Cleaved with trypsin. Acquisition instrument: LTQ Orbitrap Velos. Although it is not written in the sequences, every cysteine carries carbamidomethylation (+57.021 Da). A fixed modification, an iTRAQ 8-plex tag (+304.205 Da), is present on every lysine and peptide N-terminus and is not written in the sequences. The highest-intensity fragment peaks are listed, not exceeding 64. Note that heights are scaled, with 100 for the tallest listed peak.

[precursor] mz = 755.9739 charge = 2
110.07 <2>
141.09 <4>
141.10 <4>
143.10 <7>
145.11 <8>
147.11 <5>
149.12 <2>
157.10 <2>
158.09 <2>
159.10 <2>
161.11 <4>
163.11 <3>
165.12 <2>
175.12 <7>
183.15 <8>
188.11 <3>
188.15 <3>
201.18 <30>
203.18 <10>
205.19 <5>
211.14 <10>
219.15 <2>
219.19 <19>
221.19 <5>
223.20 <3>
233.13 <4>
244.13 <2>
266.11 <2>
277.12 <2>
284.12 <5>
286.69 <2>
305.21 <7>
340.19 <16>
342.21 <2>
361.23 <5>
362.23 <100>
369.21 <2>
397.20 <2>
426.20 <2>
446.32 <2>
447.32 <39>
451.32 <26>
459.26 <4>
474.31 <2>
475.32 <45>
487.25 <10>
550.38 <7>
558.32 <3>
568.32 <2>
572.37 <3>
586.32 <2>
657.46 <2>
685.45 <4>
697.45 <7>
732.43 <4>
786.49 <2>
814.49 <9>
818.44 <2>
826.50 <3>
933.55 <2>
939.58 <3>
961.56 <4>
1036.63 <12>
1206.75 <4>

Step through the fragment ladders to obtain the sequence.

Precursor: m/z 755.9739; charge: 2+; neutral mass: 1509.933 Da.

y series, reading in from the C-terminus, initial value water plus a proton (19.018):
y1 451.32: +432.30 = K(+304.21)
y2 550.38: +99.06 = V
y3 697.45: +147.07 = F
y4 826.50: +129.05 = E
y5 939.58: +113.08 = L/I
y6 1036.63: +97.05 = P
MH+ exceeds the last y ion by 474.31, corresponding to a gap that may be A + V, or G + L/I, after taking off the terminal +304.21 (this step gives no order)

Series: b; read from: N-terminus; start: a proton (1.007):
b1 362.23: +361.22 = G with the terminal +304.21
b2 475.32: +113.09 = L/I
b3 572.37: +97.05 = P
b4 685.45: +113.08 = L/I
b5 814.49: +129.04 = E
b6 961.56: +147.07 = F
Delta mass, final b ion to full peptide (MH+ minus water): 531.37 = a gap that may be K(+304.21) + V (this step gives no order)

The spectrum matches GIPLEFVK, whose calculated mass is 1509.938 Da. These steps cannot tell L from I.

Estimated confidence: high
Explained peaks: 183.15: internal-IP-CO, 211.14: internal-IP, 277.12: internal-EF, 305.21: intact tag, 340.19: internal-PLE, 362.23: b1, 447.32: a2, 451.32: y1, 475.32: b2, 487.25: internal-PLEF, 550.38: y2, 572.37: b3, 586.32: internal-PLEFV, 657.46: a4, 685.45: b4, 697.45: y3, 786.49: a5, 814.49: b5, 826.50: y4, 939.58: y5, 961.56: b6, 1036.63: y6